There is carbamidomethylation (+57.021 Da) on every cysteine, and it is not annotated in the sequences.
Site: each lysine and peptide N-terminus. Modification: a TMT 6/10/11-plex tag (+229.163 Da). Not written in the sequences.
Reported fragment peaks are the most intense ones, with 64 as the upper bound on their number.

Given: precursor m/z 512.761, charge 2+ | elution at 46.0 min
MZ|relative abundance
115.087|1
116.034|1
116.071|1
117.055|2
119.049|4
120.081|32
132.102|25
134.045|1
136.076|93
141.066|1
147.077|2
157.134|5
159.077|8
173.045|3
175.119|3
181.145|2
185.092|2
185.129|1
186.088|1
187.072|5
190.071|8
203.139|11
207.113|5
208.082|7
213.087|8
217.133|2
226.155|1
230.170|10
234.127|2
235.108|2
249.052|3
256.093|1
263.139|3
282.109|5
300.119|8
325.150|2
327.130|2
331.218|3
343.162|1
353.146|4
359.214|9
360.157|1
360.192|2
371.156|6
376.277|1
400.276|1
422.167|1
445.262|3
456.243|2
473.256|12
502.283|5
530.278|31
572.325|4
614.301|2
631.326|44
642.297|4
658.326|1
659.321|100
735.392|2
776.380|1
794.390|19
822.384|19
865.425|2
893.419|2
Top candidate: ENGEYAL (98%)
Elemental formula: C42[13C]4H70N9[15N]O16
Calculated mass: 1023.5076 Da
Backbone bonds with an ion: 6 of 6
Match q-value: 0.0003
Specificity: one end was not made by the enzyme
Order not shown by the fragments: none
Marked peaks: y1 (132.102), Y immonium (136.076), int GE-CO (159.077), y2-H2O (185.129), int GE (187.072), y2 (203.139), int YA-CO (207.113), whole tag (230.170), int YA (235.108), a1 (331.218), b1 (359.214), a2 (445.262), b2 (473.256), a3 (502.283), b3 (530.278), a4 (631.326), b4-NH3 (642.297), b4 (659.321), a5 (794.390), b5 (822.384), a6 (865.425), b6 (893.419)

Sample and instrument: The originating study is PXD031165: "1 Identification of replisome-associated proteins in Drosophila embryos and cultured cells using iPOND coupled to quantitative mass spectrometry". The sample derives from Drosophila melanogaster. Sample conditions: extract: iPOND streptavidin pull-down of EdU-labelled nascent chromatin; multiplexed conditions: EdU pulse and thymidine chase replicates. The digestion used trypsin. Fragmentation method: HCD.